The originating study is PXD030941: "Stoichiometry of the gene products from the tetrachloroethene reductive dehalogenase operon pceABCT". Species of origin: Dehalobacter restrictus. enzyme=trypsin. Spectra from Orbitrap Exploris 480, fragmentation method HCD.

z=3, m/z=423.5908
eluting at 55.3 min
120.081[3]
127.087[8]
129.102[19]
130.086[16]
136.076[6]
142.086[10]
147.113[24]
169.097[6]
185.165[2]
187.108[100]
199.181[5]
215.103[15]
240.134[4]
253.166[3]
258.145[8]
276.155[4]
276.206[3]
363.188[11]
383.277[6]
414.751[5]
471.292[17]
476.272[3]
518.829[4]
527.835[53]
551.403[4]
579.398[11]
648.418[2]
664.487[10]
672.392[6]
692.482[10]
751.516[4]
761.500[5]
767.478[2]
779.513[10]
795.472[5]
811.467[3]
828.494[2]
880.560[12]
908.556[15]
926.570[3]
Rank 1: DVLIRPVISEK
P(correct): 99%
Molecular formula: C57H101N15O17 | Monoisotopic mass: 1267.7500 Da | Matched intensity: 67% | Bonds covered: 8 of 10 | From protein: Large ribosomal subunit protein uL23 (rplW, A0A857DHD9) | Position in protein: 6-16
What each peak is:
y1-H2O 129.102
y1-NH3 130.086
y1 147.113
a2 187.108
b2 215.103
y2-H2O 258.145
y2 276.155
y3 363.188
int LIR 383.277
y7²⁺ 414.751
y8²⁺ 471.292
y4 476.272
y9-H2O²⁺ 518.829
y9²⁺ 527.835
y6 672.392
y7-NH3 811.467
y7 828.494